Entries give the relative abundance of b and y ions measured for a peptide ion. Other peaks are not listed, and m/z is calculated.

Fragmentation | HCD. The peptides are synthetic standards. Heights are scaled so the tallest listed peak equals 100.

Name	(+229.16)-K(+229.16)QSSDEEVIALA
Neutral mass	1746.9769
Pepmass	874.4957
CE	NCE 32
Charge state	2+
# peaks
203.139(4%) y2 | 567.314(10%) b6++ | 587.428(2%) b1 | 631.835(100%) b7++ | 681.369(88%) b8++ | 737.911(36%) b9++ |
773.430(23%) b10++ | 829.972(1%) b11++ | 1004.578(1%) b5 | 1262.663(4%) b7 | 1361.731(3%) b8
$$$$

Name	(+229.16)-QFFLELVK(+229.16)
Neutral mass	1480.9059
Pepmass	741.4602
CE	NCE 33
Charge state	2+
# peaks
358.229(100%) b1 | 359.239(14%) y4++ | 376.276(93%) y1 | 475.344(35%) y2 | 505.297(38%) b2 | 588.428(32%) y3 |
652.366(28%) b3 | 717.471(23%) y4 | 765.450(16%) b4 | 830.555(16%) y5 | 894.492(19%) b5 | 977.623(12%) y6 |
1007.576(13%) b6 | 1106.645(9%) b7 | 1124.692(14%) y7
$$$$

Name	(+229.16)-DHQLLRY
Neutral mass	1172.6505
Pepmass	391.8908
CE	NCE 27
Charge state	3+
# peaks
182.081(5%) y1 | 241.632(39%) b2++ | 282.679(1%) y4++ | 305.661(71%) b3++ | 338.182(15%) y2 | 345.197(56%) b1 |
346.708(3%) y5++ | 362.203(9%) b4++ | 415.238(6%) y6++ | 418.745(2%) b5++ | 451.266(65%) y3 | 482.256(100%) b2 |
564.350(84%) y4 | 610.315(9%) b3 | 692.409(32%) y5
$$$$

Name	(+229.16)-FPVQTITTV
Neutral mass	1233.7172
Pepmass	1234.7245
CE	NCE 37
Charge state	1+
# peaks
219.134(2%) y2 | 377.239(100%) b1 | 474.291(25%) b2 | 573.360(27%) b3 | 701.418(39%) b4 | 802.466(24%) b5 |
915.550(6%) b6 | 1016.598(3%) b7
$$$$

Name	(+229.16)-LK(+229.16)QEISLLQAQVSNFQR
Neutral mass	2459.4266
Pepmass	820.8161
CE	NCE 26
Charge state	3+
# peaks
175.119(7%) y1 | 303.178(4%) y2 | 343.254(3%) b1 | 450.246(6%) y3 | 479.310(20%) b4++ | 535.852(25%) b5++ |
539.275(3%) y9++ | 564.289(11%) y4 | 579.368(18%) b6++ | 595.817(4%) y10++ | 635.910(53%) b7++ | 651.321(33%) y5 |
692.452(100%) b8++ | 750.389(21%) y6 | 756.482(90%) b9++ | 792.000(55%) b10++ | 856.030(43%) b11++ | 878.448(30%) y7 |
905.564(40%) b12++ | 949.080(14%) b13++ | 949.485(41%) y8 | 1006.101(6%) b14++ | 1059.597(7%) y16++ | 1070.697(3%) b5 |
1077.544(39%) y9 | 1079.635(11%) b15++ | 1143.665(10%) b16++ | 1157.729(3%) b6 | 1190.628(16%) y10 | 1270.813(3%) b7 |
1303.712(5%) y11 | 1383.898(5%) b8 | 1390.744(10%) y12 | 1503.828(4%) y13
$$$$

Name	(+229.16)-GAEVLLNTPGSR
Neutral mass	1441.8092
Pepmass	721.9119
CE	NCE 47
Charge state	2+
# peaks
175.119(60%) y1 | 262.151(6%) y2 | 287.192(61%) b1 | 319.172(3%) y3 | 358.229(29%) b2 | 416.225(42%) y4 |
487.271(100%) b3 | 517.273(5%) y5 | 543.301(3%) y10++ | 586.340(74%) b4 | 631.316(3%) y6 | 699.424(39%) b5 |
744.400(3%) y7 | 812.508(7%) b6 | 857.484(3%) y8 | 926.551(4%) b7 | 956.552(3%) y9 | 1085.595(1%) y10
$$$$